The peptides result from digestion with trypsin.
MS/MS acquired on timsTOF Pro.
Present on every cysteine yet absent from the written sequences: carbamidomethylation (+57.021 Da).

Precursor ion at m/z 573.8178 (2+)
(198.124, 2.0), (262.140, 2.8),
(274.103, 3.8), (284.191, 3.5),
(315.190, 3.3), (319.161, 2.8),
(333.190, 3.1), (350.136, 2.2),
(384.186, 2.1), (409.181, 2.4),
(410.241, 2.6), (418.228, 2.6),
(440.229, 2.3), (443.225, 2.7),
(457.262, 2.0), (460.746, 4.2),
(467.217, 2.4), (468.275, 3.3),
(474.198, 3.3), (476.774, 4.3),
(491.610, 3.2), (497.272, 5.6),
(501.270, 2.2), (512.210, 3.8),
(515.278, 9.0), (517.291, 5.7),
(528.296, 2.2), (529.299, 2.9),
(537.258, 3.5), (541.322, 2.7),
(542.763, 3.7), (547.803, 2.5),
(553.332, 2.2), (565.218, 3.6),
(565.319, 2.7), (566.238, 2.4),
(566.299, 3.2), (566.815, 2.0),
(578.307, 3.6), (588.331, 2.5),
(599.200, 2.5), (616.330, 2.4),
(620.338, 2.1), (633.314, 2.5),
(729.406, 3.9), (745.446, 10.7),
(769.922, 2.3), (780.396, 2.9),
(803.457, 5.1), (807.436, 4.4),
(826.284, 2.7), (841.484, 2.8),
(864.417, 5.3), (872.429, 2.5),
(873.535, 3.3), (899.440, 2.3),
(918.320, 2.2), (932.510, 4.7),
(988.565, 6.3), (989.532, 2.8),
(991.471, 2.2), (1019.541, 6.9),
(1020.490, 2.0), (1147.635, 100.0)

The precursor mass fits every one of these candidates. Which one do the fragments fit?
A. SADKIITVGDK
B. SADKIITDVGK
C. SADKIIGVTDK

Candidate A.

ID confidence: highly likely, 90%
Ions assigned:
m/z 262.140: y2
m/z 274.103: b3
m/z 319.161: y3
m/z 384.186: b4-H2O
m/z 418.228: y4
m/z 497.272: b5-H2O
m/z 501.270: y5-H2O
m/z 515.278: b5
m/z 565.319: prec-NH3^2
m/z 729.406: b7
m/z 745.446: y7
m/z 873.535: y8
m/z 988.565: y9